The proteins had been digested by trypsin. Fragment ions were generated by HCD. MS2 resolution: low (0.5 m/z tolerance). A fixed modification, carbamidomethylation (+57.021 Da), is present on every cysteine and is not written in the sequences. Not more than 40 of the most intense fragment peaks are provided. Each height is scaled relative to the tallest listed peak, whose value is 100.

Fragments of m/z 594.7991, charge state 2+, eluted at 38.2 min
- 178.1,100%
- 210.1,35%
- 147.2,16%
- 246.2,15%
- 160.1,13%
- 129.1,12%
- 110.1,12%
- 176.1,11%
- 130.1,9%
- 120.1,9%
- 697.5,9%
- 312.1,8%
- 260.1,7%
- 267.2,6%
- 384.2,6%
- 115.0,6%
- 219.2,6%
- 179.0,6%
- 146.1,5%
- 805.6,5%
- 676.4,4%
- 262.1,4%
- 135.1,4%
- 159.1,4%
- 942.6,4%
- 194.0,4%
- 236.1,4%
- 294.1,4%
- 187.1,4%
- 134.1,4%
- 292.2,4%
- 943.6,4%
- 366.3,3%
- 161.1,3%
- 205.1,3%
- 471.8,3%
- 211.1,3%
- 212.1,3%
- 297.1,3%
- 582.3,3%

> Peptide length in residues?
10 residues in total.

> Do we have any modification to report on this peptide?
The answer is no.

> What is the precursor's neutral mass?
The neutral mass is 1187.584 Da, from (m/z − 1.00728) × 2.

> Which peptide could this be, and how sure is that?
FVHESLDDVK, probability 0.99

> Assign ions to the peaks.
mz,ion
110.1,immonium H
129.1,y1-H2O+
147.2,y1+
219.2,a2+
246.2,y2+
366.3,b3-H2O+
384.2,b3+
471.8,y8++
582.3,b5-H2O+
676.4,y6+
805.6,y7+
942.6,y8+

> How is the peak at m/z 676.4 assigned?
The peak at m/z 676.4 is the ion y6+, which here means the last 6 residues (SLDDVK), charge 1+.

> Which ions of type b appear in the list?
b3.

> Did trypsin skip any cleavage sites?
No missed sites.

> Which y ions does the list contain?
y1, y2, y6, y7 and y8.